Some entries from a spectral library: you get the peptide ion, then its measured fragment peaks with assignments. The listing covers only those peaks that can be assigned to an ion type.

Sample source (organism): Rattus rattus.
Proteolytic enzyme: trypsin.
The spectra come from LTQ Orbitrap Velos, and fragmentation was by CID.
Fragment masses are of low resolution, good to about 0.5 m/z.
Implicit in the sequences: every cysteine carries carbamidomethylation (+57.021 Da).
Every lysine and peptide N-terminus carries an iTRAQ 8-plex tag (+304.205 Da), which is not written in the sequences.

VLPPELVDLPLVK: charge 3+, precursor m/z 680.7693
```text
760.65 Th, 10000 [y4]
451.44 Th, 4375 [y1]
517.45 Th, 3525 [b2]
584.55 Th, 3435 [b8++]
761.62 Th, 3042 [y4 isotope]
550.45 Th, 2310 [y2]
380.98 Th, 2161 [y4++]
1167.72 Th, 2012 [b8]
1280.81 Th, 1937 [b9]
641.18 Th, 1901 [b9++]
795.83 Th, 1611 [b12++]
746.24 Th, 1245 [b11++]
1281.79 Th, 1132 [b9 isotope]
1168.75 Th, 1082 [b8 isotope]
527.02 Th, 1060 [b7++]
953.70 Th, 821 [b6]
404.42 Th, 819 [b1]
477.53 Th, 746 [b6++]
840.63 Th, 709 [b5]
518.43 Th, 704 [b2 isotope]
689.70 Th, 657 [b10++]
452.41 Th, 585 [y1 isotope]
988.73 Th, 573 [y6]
437.45 Th, 548 [y5++]
551.45 Th, 480 [y2 isotope]
646.51 Th, 369 [y3-NH3]
954.68 Th, 291 [b6 isotope]
1052.69 Th, 280 [b7]
989.71 Th, 233 [y6 isotope]
```
Match confidence: 99%